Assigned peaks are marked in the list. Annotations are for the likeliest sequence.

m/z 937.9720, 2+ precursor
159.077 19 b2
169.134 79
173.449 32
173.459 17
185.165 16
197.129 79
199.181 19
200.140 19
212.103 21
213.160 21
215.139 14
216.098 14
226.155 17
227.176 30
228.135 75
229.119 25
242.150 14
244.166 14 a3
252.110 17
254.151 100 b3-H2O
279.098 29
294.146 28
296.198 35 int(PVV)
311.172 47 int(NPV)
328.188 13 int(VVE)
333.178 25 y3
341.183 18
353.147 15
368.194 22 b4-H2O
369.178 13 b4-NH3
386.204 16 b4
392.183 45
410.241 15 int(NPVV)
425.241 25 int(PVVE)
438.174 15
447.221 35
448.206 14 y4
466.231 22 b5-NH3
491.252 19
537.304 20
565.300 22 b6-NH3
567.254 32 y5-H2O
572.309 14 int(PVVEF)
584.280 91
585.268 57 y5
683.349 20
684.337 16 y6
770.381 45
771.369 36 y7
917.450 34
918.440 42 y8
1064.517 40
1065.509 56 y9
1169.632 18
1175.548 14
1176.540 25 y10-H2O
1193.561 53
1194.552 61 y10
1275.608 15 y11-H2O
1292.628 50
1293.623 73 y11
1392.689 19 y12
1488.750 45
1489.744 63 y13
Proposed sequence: GTINPVVEFFSVHN(+0.98)GEK
Certainty: 90%
Other possibilities: -
Mods: deamidation on N14; Molecular formula: C85H127N21O27; Monoisotopic mass: 1873.9210 Da; Mass error: +4.5 ppm; Matched intensity: 44%; Backbone bonds with an ion: 12 of 16; Protein: DUF4198 domain-containing protein (HMPREF0397_1623, D5REI8); Taxon: Fusobacterium nucleatum

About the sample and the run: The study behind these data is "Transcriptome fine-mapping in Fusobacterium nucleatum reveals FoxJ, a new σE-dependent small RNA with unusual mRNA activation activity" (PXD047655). The sample was prepared from Fusobacterium nucleatum subsp. nucleatum ATCC 23726. Proteolytic enzyme: trypsin. Which instrument and fragmentation? Orbitrap Fusion and HCD.